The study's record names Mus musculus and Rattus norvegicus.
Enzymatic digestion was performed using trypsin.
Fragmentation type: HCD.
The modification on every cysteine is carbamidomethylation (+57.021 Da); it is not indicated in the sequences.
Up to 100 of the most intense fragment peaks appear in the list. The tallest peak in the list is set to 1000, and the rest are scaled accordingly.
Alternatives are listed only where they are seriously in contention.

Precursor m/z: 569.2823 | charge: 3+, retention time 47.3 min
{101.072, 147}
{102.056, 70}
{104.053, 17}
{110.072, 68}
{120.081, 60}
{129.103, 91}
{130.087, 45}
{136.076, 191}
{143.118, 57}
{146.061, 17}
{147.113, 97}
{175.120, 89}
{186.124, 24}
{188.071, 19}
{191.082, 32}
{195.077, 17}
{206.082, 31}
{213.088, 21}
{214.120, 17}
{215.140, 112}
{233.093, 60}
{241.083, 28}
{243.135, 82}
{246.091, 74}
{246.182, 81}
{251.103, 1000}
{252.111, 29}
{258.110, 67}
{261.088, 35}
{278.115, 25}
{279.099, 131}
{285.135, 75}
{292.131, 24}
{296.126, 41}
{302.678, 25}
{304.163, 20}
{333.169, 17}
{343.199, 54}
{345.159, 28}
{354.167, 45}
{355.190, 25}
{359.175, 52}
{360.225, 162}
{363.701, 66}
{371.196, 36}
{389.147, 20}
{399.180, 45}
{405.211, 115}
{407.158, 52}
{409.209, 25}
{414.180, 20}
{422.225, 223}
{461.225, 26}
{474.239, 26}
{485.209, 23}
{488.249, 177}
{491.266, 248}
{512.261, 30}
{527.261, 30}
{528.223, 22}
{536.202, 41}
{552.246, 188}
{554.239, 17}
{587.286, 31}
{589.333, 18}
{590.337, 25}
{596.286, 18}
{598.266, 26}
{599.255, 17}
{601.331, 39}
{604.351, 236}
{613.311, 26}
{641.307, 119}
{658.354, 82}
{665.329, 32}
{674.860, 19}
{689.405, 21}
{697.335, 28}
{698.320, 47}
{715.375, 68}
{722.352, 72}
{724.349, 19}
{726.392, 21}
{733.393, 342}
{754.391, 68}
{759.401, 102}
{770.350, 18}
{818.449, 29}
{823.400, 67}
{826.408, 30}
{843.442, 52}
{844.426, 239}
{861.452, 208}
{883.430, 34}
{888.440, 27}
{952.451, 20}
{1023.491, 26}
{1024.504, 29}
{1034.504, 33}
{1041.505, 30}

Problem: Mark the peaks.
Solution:
m/z 175.120: y1 +R
m/z 304.163: y2 +E
m/z 405.211: y3 +T
m/z 552.246: y4 +M[+15.9949]
m/z 665.329: y5 +I
m/z 333.169: y5 2+
m/z 722.352: y6 +G
m/z 823.400: y7 +T
m/z 952.451: y8 +E
m/z 243.135: b2 +LE
m/z 527.261: b4 +FH
m/z 641.307: b5 +N
m/z 754.391: b6 +I
m/z 883.430: b7 +E
m/z 1041.505: b9 +TG
m/z 488.249: y4-CH4SO
m/z 601.331: y5-CH4SO
m/z 658.354: y6-CH4SO
m/z 759.401: y7-CH4SO
m/z 888.440: y8-CH4SO
m/z 1023.491: b9-H2O
m/z 215.140: a2
m/z 613.311: a5
m/z 726.392: a6
m/z 102.056: immonium E
m/z 104.053: immonium M
m/z 110.072: immonium H
m/z 120.081: immonium F

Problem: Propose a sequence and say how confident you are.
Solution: LEFHNIETGIM[+15.9949]TER (99%)
Apparently also in the isolation window: DYQELMNVK [z=2] - y1 147.113, y2 246.182, b2 279.099, y3 360.225, b3 407.158, y4 491.266, b4 536.202, y5 604.351, y6 733.393, y7 861.452